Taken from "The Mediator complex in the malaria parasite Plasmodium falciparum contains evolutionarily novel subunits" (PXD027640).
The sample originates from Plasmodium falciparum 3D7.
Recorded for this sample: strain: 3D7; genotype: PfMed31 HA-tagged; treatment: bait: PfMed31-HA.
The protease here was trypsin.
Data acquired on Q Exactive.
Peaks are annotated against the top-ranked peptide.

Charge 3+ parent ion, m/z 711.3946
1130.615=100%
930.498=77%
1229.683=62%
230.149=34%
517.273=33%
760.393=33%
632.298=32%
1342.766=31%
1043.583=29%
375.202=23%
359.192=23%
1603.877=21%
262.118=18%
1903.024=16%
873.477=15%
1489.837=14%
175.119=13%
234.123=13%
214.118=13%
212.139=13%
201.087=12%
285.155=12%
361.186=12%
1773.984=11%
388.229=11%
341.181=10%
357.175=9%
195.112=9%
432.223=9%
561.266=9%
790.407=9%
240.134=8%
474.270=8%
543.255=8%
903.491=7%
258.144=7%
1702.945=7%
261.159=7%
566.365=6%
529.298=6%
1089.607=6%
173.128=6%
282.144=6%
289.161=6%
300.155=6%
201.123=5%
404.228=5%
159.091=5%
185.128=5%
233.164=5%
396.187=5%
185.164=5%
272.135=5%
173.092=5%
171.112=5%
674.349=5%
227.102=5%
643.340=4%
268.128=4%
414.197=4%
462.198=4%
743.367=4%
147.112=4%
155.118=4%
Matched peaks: 175.119 y1, 289.161 y2, 388.229 y3, 517.273 y4, 632.298 y5, 760.393 y6, 873.477 y7, 930.498 y8, 1043.583 y9, 1130.615 y10, 1229.683 y11, 1342.766 y12, 1489.837 y13, 1603.877 y14, 1702.945 y15, 1773.984 y16, 1903.024 y17, 230.149 b2, 359.192 b3, 529.298 b5, 643.340 b6, 790.407 b7, 903.491 b8, 272.135 y2-NH3, 743.367 y6-NH3, 212.139 b2-H2O, 341.181 b3-H2O, 171.112 internal AV, 173.092 internal EA-CO, 173.128 internal SL-CO, 201.087 internal EA, 201.123 internal SL, 214.118 internal VN, 233.164 internal FL-CO, 234.123 internal NF-CO, 240.134 internal KE-H2O, 258.144 internal KE, 261.159 internal FL, 262.118 internal NF, 282.144 internal EAV-H2O, 285.155 internal AVN, 300.155 internal EAV, 361.186 internal VNF, 375.202 internal NFL, 414.197 internal EAVN, 432.223 internal AVNF, 474.270 internal VNFL
Sequences that fit: {"TKEAVNFLVSLGLKDEVNR": "99%"}
Elemental formula: C94H158N26O30
Intensity explained: 89%
Backbone bonds with an ion: 17 of 18
Organism: Plasmodium falciparum
Order not shown by the fragments: T1-K2